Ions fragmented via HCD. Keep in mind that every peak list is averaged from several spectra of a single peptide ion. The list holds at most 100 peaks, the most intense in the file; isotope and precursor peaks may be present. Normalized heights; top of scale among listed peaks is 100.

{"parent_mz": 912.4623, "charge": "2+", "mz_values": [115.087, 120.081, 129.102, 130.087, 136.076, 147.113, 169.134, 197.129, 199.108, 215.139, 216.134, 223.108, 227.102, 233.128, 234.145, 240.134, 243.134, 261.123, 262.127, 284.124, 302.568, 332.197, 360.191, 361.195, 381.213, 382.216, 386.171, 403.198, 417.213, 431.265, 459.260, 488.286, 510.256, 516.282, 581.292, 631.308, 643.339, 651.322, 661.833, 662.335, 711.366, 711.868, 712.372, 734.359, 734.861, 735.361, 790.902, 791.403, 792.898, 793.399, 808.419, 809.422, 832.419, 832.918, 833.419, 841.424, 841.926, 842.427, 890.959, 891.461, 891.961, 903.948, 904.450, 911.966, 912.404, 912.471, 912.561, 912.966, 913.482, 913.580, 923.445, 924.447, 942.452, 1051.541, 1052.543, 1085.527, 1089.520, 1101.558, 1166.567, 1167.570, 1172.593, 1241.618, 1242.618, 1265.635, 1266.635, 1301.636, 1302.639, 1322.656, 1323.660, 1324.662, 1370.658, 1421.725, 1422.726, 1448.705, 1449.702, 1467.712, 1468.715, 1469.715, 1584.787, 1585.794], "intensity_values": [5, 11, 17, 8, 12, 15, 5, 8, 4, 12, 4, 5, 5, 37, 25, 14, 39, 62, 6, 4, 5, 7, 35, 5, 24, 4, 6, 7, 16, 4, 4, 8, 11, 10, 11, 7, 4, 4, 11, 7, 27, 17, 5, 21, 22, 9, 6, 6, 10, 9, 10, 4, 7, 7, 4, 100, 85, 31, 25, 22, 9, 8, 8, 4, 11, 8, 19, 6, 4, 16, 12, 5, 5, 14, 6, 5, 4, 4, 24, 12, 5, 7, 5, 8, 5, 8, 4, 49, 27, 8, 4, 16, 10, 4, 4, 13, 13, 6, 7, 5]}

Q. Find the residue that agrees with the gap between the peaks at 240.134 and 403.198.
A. The step is 163.064; tyrosine (Y) has residue mass 163.063 and matches it.

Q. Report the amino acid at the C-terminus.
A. K, lysine.

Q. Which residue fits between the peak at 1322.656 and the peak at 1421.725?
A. The step is 99.069; valine (V) has residue mass 99.068 and matches it.

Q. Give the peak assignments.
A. y1 +K 147.113 | y2 +S 234.145 | y3 +F 381.213 | y4 +E 510.256 | y5 +A 581.292 | y7 +NL 808.419 | y8 +D 923.445 | y9 +K 1051.541 | y10 +D 1166.567 | y11 +V 1265.635 | y12 +G 1322.656 | y12(2+) 661.833 | y13 +V 1421.725 | y13(2+) 711.366 | y14 +Y 1584.787 | y14(2+) 792.898 | y15(2+) +P 841.424 | b2 +(+43.01)-VP 240.134 | b3 +Y 403.198 | y1-H2O 129.102 | y1-NH3 130.087 | y2-H2O 216.134 | y15-H2O(2+) 832.419 | a1 115.087 | prec-NH3(2+) 903.948 | prec(2+) 912.471 | internal PY-CO 233.128 | internal PY 261.123 | internal PYV 360.191 | internal PYVG 417.213 | internal PYVGV 516.282 | internal PYVGVD 631.308 | imm F 120.081 | imm Y 136.076 | internal PY iso1 262.127 | internal PYV iso1 361.195 | y3 iso1 382.216 | y12(2+) iso1 662.335 | y13(2+) iso1 711.868 | y13(2+) iso2 712.372 | y14(2+) iso1 793.399 | y7 iso1 809.422 | y15-H2O(2+) iso1 832.918 | y15-H2O(2+) iso2 833.419 | y15(2+) iso1 841.926 | y15(2+) iso2 842.427 | prec-NH3(2+) iso1 904.450 | prec(2+) iso1 912.966 | prec(2+) iso2 913.482 | y8 iso1 924.447 | y9 iso1 1052.543 | y10 iso1 1167.570 | y11 iso1 1266.635 | y12 iso1 1323.660 | y12 iso2 1324.662 | y13 iso1 1422.726 | y14 iso1 1585.794

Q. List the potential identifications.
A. (+43.01)-VPYVGVDKDNLAEFSK - 0.99

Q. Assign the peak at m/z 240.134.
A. The peak at m/z 240.134 belongs to b2, i.e. the first 2 residues (VP), charge 1+.

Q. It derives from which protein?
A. D-galactose/methyl-galactoside binding periplasmic protein MglB (mglB, P0AEE5), residues 316 to 331.